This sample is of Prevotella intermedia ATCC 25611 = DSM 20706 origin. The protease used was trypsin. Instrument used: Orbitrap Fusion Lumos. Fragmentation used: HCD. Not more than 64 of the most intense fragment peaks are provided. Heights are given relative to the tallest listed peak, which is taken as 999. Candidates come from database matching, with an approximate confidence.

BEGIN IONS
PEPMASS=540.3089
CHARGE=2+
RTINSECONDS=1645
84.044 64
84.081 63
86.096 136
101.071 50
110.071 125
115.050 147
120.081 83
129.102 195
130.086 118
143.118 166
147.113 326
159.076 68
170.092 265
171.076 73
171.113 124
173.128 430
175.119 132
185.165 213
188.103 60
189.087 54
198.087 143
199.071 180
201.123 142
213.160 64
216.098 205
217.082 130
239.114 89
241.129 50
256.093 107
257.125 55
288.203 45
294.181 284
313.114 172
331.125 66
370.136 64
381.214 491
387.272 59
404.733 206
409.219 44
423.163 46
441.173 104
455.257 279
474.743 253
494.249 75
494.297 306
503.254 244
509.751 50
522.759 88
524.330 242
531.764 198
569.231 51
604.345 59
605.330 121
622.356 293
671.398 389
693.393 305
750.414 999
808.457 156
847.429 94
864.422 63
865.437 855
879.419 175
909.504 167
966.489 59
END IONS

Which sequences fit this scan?
* AVTHFHVLR (high)

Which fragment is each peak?
86.10 = imm. L/I; 110.07 = imm. H; 120.08 = imm. F; 143.12 = a2; 171.11 = b2; 175.12 = y1; 288.20 = y2; 387.27 = y3; 404.73 = y6 2+; 409.22 = b4; 455.26 = y7 2+; 524.33 = y4; 671.40 = y5; 808.46 = y6; 909.50 = y7